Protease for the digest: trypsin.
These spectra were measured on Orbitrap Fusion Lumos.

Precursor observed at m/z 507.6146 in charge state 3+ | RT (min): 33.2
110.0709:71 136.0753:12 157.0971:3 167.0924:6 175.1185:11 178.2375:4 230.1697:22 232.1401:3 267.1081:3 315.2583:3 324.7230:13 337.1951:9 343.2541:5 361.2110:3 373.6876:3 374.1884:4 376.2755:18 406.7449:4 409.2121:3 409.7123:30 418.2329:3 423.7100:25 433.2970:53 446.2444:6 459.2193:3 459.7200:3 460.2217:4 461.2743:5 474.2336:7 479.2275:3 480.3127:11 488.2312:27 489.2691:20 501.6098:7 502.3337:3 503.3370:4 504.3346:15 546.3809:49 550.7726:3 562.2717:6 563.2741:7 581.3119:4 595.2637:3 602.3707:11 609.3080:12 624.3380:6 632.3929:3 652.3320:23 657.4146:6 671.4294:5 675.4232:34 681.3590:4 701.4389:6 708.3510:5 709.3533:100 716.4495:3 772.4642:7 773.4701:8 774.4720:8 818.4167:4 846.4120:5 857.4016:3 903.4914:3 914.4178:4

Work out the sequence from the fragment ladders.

At charge 3+, a precursor m/z of 507.6146 gives a neutral mass of 1519.822 Da.

With water plus a proton (19.018) as the starting point, the y ladder from the C-terminus reads:
y1 376.2755: +357.2577 = K(+229.16)
y2 433.2970: +57.0215 = G
y3 546.3809: +113.0839 = L/I
y4 675.4232: +129.0423 = E
End of the y ladder to MH+: 845.41 = residues left unassigned

b ions in order from the N-terminus, measured from a proton (1.007):
b1 361.2110: +360.2037 = M with the terminal +229.16
b2 418.2329: +57.0219 = G
b3 489.2691: +71.0362 = A
b4 652.3320: +163.0629 = Y
b5 709.3533: +57.0213 = G
b6 846.4120: +137.0587 = H

So the match is [+229.1629]-MGAYGHEIGK[+229.1629], and its mass works out to 1519.822 Da. The steps do not tell L from I, so the letters chosen there are not shown by the ladders.

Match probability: 99%
Peak annotations: 110.0709 H immonium | 136.0753 Y immonium | 230.1697 whole tag | 267.1081 HE internal | 361.2110 b1 | 376.2755 y1 | 406.7449 y5++ | 418.2329 b2 | 423.7100 b6++ | 433.2970 y2 | 461.2743 a3 | 479.2275 b7-H2O++ | 488.2312 b7++ | 489.2691 b3 | 501.6098 parent-H2O+++ | 546.3809 y3 | 624.3380 a4 | 652.3320 b4 | 657.4146 y4-H2O | 675.4232 y4 | 681.3590 a5 | 709.3533 b5 | 818.4167 a6 | 846.4120 b6